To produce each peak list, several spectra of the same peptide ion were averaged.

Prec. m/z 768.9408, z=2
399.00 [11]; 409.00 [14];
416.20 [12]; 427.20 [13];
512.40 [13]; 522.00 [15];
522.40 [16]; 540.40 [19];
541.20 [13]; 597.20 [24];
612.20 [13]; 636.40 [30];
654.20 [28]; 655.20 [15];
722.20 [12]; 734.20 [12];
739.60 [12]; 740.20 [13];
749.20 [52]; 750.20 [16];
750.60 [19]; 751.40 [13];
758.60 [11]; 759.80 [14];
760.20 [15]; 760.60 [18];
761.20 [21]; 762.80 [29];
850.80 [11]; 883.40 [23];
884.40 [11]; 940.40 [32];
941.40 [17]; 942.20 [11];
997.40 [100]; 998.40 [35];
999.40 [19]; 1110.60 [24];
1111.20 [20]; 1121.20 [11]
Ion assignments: 416.20 y4, 883.40 y8, 940.40 y9 +G, 997.40 y10 +G, 1110.60 y11 +L, 427.20 b4, 540.40 b5 +L, 597.20 b6 +G, 654.20 b7 +G, 409.00 b4-H2O, 636.40 b7-H2O, 759.80 prec-H2O 2+, 655.20 b7 M+1, 884.40 y8 M+1, 941.40 y9 M+1, 998.40 y10 M+1
Peptide candidates:
#1 EALLLGGLPQEGLAR: fairly high, 90%
Calculated mass: 1535.8671 Da
Backbone bonds with an ion: 5 of 14
Order taken from the database: E1-L4, L8-E11, G12-R15

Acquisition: Sample source (organism): Danio rerio. Precursor fragmentation: CID. Expect fragment mass errors of up to 0.5 m/z.